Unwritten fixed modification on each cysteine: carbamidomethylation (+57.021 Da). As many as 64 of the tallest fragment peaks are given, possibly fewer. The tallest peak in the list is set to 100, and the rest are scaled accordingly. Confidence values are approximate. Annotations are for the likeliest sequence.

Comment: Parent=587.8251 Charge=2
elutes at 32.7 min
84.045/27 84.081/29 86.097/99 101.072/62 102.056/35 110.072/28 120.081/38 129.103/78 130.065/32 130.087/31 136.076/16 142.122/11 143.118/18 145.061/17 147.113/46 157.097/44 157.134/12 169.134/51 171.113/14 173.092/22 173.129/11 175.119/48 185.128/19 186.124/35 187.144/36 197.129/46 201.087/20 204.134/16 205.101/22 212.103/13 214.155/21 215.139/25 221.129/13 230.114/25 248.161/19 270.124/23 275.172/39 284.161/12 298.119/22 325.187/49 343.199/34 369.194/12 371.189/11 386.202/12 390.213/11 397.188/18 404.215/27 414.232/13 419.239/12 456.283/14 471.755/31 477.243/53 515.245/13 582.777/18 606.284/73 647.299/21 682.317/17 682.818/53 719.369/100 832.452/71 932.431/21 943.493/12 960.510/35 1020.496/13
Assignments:
175.12  y1 +R
390.21  y3 +TN
477.24  y4 +S
606.28  y5 +E
719.37  y6 +L
832.45  y7 +L
960.51  y8 +Q
215.14  b2 +LT
343.20  b3 +Q
456.28  b4 +L
943.49  y8-NH3
471.76  y8-H2O^2
197.13  b2-H2O
325.19  b3-H2O
187.14  a2
84.05  imm. E-H2O
86.10  imm. L/I
101.07  imm. Q
102.06  imm. E
Best candidate: LTQLLESTNR 0.99
PTMs: none | Error: +0.3 ppm | Share of listed intensity explained: 45% | Backbone bonds with an ion: 7 of 9 | Source protein: HTH cro/C1-type domain-containing protein (FRAAL2150, Q0RNT7) | Taxon: Frankia alni | Observed mass: 1173.636 Da | Residues whose order the peaks leave open: L1-T2, T8-N9

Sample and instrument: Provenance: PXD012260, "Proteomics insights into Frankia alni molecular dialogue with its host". Organism(s): Frankia alni ACN14a. Recorded for this sample: strain: ACN14a. Cleavage enzyme: trypsin. The data come from Q Exactive.